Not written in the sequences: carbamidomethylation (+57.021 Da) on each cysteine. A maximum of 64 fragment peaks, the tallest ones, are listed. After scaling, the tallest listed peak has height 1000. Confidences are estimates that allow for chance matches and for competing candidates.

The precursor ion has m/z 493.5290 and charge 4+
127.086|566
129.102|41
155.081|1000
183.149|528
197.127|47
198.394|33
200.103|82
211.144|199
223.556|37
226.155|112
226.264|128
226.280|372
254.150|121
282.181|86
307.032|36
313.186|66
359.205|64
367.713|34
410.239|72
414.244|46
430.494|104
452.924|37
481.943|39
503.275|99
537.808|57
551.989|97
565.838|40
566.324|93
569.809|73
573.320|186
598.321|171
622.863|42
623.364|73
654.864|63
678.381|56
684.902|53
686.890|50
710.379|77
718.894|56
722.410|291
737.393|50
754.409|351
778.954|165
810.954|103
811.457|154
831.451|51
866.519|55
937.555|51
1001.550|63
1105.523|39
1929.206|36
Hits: {"GPVPLAQLGHAVQRPVGM(ox)K": "confident, 99%"}
Modified residues: oxidation on M18
Theoretical neutral mass: 1970.0884 Da
Backbone bonds with an ion: 10 of 18
Protein match: Nucleoplasmin-like domain-containing protein (CHLRE_12g551050v5, A0A2K3D658)
Position in protein: 329-347
Organism: Chlamydomonas reinhardtii
Neutral mass: 1970.087 Da
Order not fixed by the main ion series: G1-P2, A11-V12, Q13-K19
Peak labels: y7 at 831.451, y9 at 1001.550, y10(2+) at 569.809, y11(2+) at 598.321, y12(2+) at 654.864, y13(2+) at 718.894, y14(2+) at 754.409, y14(3+) at 503.275, y15(2+) at 810.954, y16(3+) at 573.320, b2 at 155.081, b3 at 254.150, y1-H2O at 129.102, y8-CH4SO at 866.519, y9-CH4SO at 937.555, y10-CH4SO(2+) at 537.808, y11-CH4SO(2+) at 566.324, y12-CH4SO(2+) at 622.863, y13-CH4SO(2+) at 686.890, y13-NH3(2+) at 710.379, y14-CH4SO(2+) at 722.410, y15-CH4SO(2+) at 778.954, a2 at 127.086, a3 at 226.155, int. PL-CO at 183.149, int. PV at 197.127, int. AQ at 200.103, int. PL at 211.144, int. PLA at 282.181, int. LAQ at 313.186, int. PLAQ at 410.239, y15(2+) 13C at 811.457

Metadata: The study covers Synechocystis sp. PCC 6803 and Chlamydomonas reinhardtii. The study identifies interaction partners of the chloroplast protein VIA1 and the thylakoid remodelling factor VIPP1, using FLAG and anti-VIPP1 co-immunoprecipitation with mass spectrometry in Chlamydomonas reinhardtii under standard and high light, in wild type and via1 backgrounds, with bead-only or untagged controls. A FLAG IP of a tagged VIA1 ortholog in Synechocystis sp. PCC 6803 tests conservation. The sample: extract: co-immunoprecipitation eluate, in-gel trypsin digest. Cleavage enzyme: trypsin. Method used for fragmentation: HCD.